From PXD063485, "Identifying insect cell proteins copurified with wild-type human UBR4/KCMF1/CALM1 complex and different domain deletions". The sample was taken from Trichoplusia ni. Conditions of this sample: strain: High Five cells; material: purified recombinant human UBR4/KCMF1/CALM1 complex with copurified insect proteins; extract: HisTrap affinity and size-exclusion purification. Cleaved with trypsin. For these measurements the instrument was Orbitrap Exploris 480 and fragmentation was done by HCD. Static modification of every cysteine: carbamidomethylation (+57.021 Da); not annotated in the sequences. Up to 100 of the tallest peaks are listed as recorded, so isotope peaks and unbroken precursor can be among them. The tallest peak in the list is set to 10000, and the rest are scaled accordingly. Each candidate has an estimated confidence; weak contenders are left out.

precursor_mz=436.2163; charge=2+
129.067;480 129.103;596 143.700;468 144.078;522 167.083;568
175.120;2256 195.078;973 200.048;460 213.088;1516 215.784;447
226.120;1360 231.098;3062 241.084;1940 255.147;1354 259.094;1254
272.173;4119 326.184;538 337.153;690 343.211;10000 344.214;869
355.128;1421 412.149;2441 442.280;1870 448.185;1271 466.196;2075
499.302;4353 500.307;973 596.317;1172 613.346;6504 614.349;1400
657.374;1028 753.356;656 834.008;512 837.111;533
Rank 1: EENGVAPR [very high]
Molecular formula: C35H58N12O14
Precursor error: -1.7 ppm
Matched intensity: 76%
Cleavages seen: 6 of 7
Source protein: Eukaryotic translation initiation factor 3 subunit C (LOC113503061, A0A7E5WK01)
Ions assigned: y1+ = 175.120; a2+ = 231.098; b2-H2O+ = 241.084; y2-NH3+ = 255.147; b2+ = 259.094; y2+ = 272.173; y3-NH3+ = 326.184; y3+ = 343.211; y3+ iso1 = 344.214; b3-H2O+ = 355.128; b4-H2O+ = 412.149; y4+ = 442.280; y5+ = 499.302; y5+ iso1 = 500.307; y6-NH3+ = 596.317; y6+ = 613.346; y6+ iso1 = 614.349